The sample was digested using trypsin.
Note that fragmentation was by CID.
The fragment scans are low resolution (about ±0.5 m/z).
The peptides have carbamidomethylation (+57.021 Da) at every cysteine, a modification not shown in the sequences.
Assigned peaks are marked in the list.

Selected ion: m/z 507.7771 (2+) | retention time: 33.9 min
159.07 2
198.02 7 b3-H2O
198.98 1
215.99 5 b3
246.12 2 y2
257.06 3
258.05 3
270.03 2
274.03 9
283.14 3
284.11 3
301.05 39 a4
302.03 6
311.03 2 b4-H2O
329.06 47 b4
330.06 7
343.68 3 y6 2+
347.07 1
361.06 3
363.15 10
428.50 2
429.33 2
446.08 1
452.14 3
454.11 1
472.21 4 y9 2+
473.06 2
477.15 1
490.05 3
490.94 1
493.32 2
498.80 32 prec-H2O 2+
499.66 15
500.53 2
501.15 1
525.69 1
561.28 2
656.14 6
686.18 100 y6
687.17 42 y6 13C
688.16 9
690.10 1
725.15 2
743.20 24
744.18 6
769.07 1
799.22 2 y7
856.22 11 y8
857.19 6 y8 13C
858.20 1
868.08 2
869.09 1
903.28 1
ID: ASGLPEDVVK, probability 0.99
Mods: none | Molecular formula: C44H75N11O16 | Calculated monoisotopic mass: 1013.5393 Da | Share of listed intensity explained: 67% | Backbone bonds with an ion: 5 of 9 | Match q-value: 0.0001 | Neutral mass: 1013.540 Da | Residues whose order the peaks leave open: P5-V8, V9-K10